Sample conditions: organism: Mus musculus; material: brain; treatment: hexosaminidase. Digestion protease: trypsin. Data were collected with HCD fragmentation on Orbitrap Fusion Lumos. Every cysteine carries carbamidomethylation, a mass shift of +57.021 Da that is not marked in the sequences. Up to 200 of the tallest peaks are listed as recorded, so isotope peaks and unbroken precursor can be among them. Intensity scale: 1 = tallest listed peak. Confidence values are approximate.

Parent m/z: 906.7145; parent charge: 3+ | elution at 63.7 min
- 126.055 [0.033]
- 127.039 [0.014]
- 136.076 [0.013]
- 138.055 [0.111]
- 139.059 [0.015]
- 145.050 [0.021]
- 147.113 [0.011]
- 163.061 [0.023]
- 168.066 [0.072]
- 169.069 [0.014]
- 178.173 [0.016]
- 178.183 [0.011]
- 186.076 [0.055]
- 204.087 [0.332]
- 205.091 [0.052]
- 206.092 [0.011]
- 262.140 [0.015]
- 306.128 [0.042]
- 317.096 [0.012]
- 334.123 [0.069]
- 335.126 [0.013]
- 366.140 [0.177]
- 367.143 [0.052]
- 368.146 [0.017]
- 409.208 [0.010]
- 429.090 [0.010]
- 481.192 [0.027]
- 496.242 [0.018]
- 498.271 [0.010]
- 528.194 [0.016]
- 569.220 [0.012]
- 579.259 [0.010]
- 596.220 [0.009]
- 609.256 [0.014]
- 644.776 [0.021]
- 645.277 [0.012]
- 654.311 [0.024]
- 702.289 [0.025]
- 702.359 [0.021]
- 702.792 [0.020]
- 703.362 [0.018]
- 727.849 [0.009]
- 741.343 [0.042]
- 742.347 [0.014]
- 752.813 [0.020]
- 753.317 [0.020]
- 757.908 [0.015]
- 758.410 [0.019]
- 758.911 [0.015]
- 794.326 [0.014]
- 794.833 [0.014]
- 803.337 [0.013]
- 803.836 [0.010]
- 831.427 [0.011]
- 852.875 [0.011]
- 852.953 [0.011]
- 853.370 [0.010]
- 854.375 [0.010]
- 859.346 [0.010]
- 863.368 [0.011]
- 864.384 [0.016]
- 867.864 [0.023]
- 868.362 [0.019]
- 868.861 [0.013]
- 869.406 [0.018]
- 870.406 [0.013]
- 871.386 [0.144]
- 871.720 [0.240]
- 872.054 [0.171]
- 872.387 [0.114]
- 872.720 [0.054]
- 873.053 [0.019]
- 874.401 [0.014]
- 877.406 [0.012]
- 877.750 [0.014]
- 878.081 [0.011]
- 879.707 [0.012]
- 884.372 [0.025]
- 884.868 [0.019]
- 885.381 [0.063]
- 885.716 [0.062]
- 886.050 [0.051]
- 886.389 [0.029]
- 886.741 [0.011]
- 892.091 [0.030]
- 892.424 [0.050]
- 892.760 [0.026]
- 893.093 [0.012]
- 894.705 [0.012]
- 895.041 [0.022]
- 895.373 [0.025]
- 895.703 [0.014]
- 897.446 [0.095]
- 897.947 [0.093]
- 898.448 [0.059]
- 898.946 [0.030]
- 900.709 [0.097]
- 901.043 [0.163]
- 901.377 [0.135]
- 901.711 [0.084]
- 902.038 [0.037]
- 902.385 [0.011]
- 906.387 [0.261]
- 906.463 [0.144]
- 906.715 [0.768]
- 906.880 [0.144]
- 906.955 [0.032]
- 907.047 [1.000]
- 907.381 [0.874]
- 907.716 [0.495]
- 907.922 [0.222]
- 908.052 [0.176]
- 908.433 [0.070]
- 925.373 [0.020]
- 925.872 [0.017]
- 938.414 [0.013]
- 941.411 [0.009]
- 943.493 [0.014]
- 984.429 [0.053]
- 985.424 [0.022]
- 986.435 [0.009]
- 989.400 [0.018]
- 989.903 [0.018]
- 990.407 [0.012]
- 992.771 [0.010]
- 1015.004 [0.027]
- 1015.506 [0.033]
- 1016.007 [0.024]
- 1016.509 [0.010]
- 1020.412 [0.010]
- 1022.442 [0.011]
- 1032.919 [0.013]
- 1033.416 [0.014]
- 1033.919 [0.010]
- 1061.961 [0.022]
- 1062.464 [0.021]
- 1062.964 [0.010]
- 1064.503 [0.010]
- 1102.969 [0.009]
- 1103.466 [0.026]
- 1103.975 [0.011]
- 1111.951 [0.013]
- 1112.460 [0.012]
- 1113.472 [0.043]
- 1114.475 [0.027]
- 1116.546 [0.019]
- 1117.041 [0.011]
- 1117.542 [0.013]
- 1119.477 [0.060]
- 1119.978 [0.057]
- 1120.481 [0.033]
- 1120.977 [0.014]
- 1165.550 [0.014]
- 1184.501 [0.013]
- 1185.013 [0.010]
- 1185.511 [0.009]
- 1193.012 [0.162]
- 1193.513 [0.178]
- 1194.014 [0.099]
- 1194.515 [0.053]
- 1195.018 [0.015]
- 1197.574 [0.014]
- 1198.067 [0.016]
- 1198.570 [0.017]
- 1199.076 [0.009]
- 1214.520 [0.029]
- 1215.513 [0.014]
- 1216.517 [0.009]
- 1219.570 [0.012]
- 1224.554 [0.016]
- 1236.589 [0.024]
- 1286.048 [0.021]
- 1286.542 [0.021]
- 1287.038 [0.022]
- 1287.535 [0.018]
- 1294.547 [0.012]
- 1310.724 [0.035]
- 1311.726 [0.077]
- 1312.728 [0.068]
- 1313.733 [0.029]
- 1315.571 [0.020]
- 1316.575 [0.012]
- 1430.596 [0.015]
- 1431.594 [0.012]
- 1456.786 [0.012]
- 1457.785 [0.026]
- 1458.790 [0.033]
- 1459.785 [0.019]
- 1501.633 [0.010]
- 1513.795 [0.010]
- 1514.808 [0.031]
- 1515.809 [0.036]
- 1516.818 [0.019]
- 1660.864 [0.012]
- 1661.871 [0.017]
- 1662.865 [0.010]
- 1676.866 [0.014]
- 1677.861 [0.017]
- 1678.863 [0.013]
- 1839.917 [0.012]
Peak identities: y1 +K = 147.113, y2 +D = 262.140, y3 +F = 409.208, y4 +S = 496.242, y6 +GT = 654.311, y7 +S = 741.343, y8 +Q = 869.406, y9 +D = 984.429, y10 +E = 1113.472, y11 +T = 1214.520, y12 +T = 1315.571, y13 +D = 1430.596, y14 +A = 1501.633, y16^2 +HE = 884.372, y19^2 +NQI = 1061.961, y20^2 +D = 1119.477, y21^2 +F = 1193.012, y22^2 +W = 1286.048, b2 +M[+15.9949]W = 334.123, b3 +F = 481.192, b4 +D = 596.220, b9^2 = 609.256, b10^2 +A = 644.776, b11^2 +D = 702.289, b12^2 +T = 752.813, b13^2 +T = 803.337, b14^2 +E = 867.864, b15^2 +D = 925.373, b16^2 +Q = 989.400, b17^2 +S = 1032.919, b19^2 +GT = 1111.951, y21-NH3^2 = 1184.501, b10-CH4SO = 1224.554, b13-H2O^2 = 794.326, b14-NH3^2 = 859.346, a2 = 306.128, precursor-CH4SO^3 = 885.381, precursor-H2O^3 = 900.709, precursor^3 = 906.715, b2 M+1 = 335.126, b10^2 M+1 = 645.277, b11^2 M+1 = 702.792, y7 M+1 = 742.347, b12^2 M+1 = 753.317, b13-H2O^2 M+1 = 794.833, b13^2 M+1 = 803.836, b14^2 M+1 = 868.362, b14^2 M+2 = 868.861, y8 M+1 = 870.406, y16^2 M+1 = 884.868, precursor-CH4SO^3 M+1 = 885.716, precursor-CH4SO^3 M+2 = 886.050, precursor-CH4SO^3 M+3 = 886.389, precursor-H2O^3 M+1 = 901.043, precursor-H2O^3 M+2 = 901.377, precursor-H2O^3 M+3 = 901.711, precursor^3 M+1 = 907.047, precursor^3 M+2 = 907.381, precursor^3 M+3 = 907.716, b15^2 M+1 = 925.872, y9 M+1 = 985.424, y9 M+2 = 986.435, b16^2 M+1 = 989.903, b16^2 M+2 = 990.407, b17^2 M+1 = 1033.416, b17^2 M+2 = 1033.919, y19^2 M+1 = 1062.464, y19^2 M+2 = 1062.964, b19^2 M+1 = 1112.460, y10 M+1 = 1114.475, y20^2 M+1 = 1119.978, y20^2 M+2 = 1120.481, y20^2 M+3 = 1120.977, y21^2 M+1 = 1193.513, y21^2 M+2 = 1194.014, y21^2 M+3 = 1194.515, y11 M+1 = 1215.513, y11 M+2 = 1216.517, y22^2 M+1 = 1286.542, y22^2 M+2 = 1287.038, y22^2 M+3 = 1287.535, y12 M+1 = 1316.575, y13 M+1 = 1431.594
Hits:
  M[+15.9949]WFDNQIHEADTTEDQSGTSFDK (strong, 90%)
  MW[+15.9949]FDNQIHEADTTEDQSGTSFDK (very weak, 5%)
PTMs: oxidation on M1 | Matched intensity: 55% | Bond coverage: 18 of 22 | Observed mass: 2717.122 Da | Cleavage: one end was not made by the enzyme | Residues the ladder does not order: N5-I7, H8-E9, G18-T19